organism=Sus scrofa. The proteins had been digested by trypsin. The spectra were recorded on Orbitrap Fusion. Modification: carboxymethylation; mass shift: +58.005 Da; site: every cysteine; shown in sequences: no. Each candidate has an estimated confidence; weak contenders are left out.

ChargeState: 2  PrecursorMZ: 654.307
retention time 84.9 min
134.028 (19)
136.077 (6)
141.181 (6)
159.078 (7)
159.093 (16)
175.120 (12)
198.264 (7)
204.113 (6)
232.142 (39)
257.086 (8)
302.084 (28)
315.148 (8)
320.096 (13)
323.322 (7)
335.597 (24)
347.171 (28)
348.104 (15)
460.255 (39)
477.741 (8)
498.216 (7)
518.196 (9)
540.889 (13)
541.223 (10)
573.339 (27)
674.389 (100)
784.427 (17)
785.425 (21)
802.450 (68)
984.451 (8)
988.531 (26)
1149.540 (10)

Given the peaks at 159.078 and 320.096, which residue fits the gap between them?
The peaks are 161.018 apart, matching cysteine (C) with carboxymethylation with residue mass 161.015.

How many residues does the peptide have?
Residue count: 11.

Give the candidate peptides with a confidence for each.
1. GTCWQTIIDGR (99%)

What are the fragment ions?
m/z 159.078: b(2)
m/z 159.093: imm. W
m/z 175.120: y(1)
m/z 232.142: y(2)
m/z 302.084: b(3)-H2O
m/z 315.148: int(WQ)
m/z 320.096: b(3)
m/z 347.171: y(3)
m/z 348.104: int(CW)
m/z 460.255: y(4)
m/z 573.339: y(5)
m/z 674.389: y(6)
m/z 785.425: y(7)-NH3
m/z 802.450: y(7)
m/z 988.531: y(8)
m/z 1149.540: y(9)

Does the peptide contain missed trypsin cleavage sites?
It has none.

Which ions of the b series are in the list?
b2 and b3.

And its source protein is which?
Fibrillin-1 (FBN1, Q9TV36), residues 851 to 861 (other genes whose proteins hold it: 8).